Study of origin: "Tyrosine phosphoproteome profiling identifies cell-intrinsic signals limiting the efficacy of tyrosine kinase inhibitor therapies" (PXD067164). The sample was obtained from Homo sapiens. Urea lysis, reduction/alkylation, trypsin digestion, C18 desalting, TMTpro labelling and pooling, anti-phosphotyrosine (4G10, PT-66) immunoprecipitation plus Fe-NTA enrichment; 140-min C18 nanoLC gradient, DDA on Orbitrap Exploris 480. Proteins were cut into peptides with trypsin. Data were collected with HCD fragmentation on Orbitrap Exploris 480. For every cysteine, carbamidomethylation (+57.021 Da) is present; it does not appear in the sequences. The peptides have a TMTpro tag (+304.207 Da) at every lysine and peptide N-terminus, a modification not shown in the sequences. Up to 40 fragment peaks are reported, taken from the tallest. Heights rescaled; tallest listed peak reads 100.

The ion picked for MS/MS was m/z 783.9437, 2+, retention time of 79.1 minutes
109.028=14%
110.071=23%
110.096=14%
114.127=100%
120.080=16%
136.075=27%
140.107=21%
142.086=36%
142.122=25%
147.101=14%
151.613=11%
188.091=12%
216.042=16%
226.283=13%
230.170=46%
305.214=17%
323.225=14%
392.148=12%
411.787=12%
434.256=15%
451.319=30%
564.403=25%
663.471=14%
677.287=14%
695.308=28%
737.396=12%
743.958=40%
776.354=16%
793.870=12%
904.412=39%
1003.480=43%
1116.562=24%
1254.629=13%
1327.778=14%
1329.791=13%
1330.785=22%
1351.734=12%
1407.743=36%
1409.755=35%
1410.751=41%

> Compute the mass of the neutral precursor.
M = (m/z − 1.00728) × 2 = 1565.873 Da.

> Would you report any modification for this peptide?
Yes, the peptide has phosphorylation on Y2.

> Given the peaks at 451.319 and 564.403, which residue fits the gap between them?
The gap is 113.084, which matches leucine or isoleucine (L/I), residue mass 113.084.

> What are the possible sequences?
* EY(+79.97)VQVLK - 0.99

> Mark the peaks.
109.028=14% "?"
110.071=23% "?"
110.096=14% "?"
114.127=100% "?"
120.080=16% "?"
136.075=27% "Y immonium"
140.107=21% "?"
142.086=36% "?"
142.122=25% "?"
147.101=14% "?"
151.613=11% "?"
188.091=12% "?"
216.042=16% "Y(ph) immonium"
226.283=13% "?"
230.170=46% "?"
305.214=17% "whole tag"
323.225=14% "?"
392.148=12% "?"
411.787=12% "?"
434.256=15% "b1"
451.319=30% "y1"
564.403=25% "y2"
663.471=14% "y3"
677.287=14% "b2"
695.308=28% "?"
737.396=12% "?"
743.958=40% "?"
776.354=16% "b3"
793.870=12% "?"
904.412=39% "b4"
1003.480=43% "b5"
1116.562=24% "b6"
1254.629=13% "?"
1327.778=14% "?"
1329.791=13% "?"
1330.785=22% "?"
1351.734=12% "?"
1407.743=36% "?"
1409.755=35% "?"
1410.751=41% "?"

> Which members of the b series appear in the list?
b1, b2, b3, b4, b5 and b6.

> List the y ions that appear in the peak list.
y1, y2 and y3.

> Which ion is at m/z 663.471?
m/z 663.471 is identified as y3, representing the last 3 residues (VLK), charge 1+.

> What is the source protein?
Ankyrin repeat domain-containing protein 26 (ANKRD26, Q9UPS8), residues 1699 to 1705.